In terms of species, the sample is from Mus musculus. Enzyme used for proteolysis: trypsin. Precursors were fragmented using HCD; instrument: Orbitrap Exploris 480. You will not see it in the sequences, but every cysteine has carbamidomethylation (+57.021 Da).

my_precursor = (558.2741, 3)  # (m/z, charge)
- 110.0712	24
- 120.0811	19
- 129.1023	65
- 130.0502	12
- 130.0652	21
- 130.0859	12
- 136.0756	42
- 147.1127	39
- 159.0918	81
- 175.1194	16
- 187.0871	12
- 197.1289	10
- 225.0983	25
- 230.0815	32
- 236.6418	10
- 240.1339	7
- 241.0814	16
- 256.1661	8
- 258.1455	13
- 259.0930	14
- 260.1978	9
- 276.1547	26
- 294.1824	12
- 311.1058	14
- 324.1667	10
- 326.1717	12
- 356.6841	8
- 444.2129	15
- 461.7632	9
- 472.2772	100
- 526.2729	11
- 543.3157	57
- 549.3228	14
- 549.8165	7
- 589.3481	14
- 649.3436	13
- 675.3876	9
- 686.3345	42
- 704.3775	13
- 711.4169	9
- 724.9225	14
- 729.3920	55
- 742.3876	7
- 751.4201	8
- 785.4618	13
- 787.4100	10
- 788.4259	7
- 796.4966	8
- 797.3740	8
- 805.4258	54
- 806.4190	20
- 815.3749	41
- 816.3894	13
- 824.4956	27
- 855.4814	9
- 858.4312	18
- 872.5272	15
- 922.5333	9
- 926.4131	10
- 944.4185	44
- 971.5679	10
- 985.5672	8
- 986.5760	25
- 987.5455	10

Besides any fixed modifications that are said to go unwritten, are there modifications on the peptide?
No, none to report.

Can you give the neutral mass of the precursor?
Multiplying (m/z − 1.00728) by 3 gives a neutral mass of 1671.800 Da.

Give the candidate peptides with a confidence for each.
  KGEELEEEWAPVEK (prob. 0.99)

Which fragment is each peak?
y(1)-H2O (129.1023) | y(1)-NH3 (130.0859) | y(1) (147.1127) | Imm-W (159.0918) | int PV (197.1289) | y(4)²⁺ (236.6418) | int EE-H2O (241.0814) | y(2)-H2O (258.1455) | int EE (259.0930) | y(2) (276.1547) | int PVE (326.1717) | y(6)-NH3²⁺ (356.6841) | b(4) (444.2129) | y(4) (472.2772) | y(5) (543.3157) | b(6) (686.3345) | y(6) (729.3920) | b(7)-H2O (797.3740) | b(7) (815.3749) | y(7) (858.4312) | b(8)-H2O (926.4131) | b(8) (944.4185)

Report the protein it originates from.
Adipocyte enhancer-binding protein 1 (Aebp1, Q640N1), residues 360 to 373.

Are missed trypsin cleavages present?
1, located after K1.

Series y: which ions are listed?
y1, y2, y4, y5, y6 and y7.

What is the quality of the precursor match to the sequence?
Theoretical m/z 558.2737; mass error +0.8 ppm.